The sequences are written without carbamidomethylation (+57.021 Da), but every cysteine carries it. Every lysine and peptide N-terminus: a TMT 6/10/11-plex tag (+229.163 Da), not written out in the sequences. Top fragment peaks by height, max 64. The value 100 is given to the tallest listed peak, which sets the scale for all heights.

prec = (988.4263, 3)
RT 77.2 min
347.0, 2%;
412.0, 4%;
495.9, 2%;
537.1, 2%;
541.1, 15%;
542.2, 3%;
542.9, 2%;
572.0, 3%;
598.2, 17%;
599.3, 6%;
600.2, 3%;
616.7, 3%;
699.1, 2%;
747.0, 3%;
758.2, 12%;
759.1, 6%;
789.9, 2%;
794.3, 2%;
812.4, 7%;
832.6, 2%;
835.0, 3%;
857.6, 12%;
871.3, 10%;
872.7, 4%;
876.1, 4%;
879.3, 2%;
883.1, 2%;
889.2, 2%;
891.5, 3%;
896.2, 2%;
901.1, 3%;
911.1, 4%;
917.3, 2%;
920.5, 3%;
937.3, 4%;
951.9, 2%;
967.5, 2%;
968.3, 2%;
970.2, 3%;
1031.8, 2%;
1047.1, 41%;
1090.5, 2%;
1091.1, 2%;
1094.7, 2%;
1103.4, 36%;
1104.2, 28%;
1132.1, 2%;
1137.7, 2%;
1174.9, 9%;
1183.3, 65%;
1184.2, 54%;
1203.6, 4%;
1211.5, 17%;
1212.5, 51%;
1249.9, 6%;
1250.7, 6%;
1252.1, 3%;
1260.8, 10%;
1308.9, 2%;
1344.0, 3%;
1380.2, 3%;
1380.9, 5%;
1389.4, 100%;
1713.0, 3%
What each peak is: 541.1 = y5, 598.2 = y6 +G, 758.2 = y7 +C, 871.3 = y8 +L, 857.6 = y15²⁺, 937.3 = y16²⁺ +C, 1090.5 = b8, 901.1 = b14²⁺, 1047.1 = b16²⁺ +YE, 1103.4 = b17²⁺ +L, 1183.3 = b18²⁺ +C, 1212.5 = b19²⁺ +G, 1260.8 = b20²⁺ +P, 1308.9 = b21²⁺ +P, 1389.4 = b22²⁺ +C, 1174.9 = b18-NH3²⁺ or b18-H2O²⁺, 542.2 = y5 iso1, 599.3 = y6 iso1, 759.1 = y7 iso1
Ranking:
- TQAGCEITCPDNSHYELCGPPCPA, probability 99%
Modifications: only the fixed ones
Molecular formula: C119[13C]4H188N33[15N]O43S4
Calculated mass: 2962.2557 Da
Bond coverage: 10 of 23
Protein's organism: Mus musculus
Termini: one end was not made by the enzyme
Order taken from the database: T1-T8, P10-H14, Y15-E16, P23-A24

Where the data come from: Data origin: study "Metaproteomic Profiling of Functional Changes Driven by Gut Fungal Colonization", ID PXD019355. This one is from Mus musculus. Experimental condition: material: jejunal tissue. The protein sample was treated with trypsin for digestion. Fragmentation by CID; spectra measured on Orbitrap Fusion Lumos. Fragment m/z values are accurate only to about 0.5.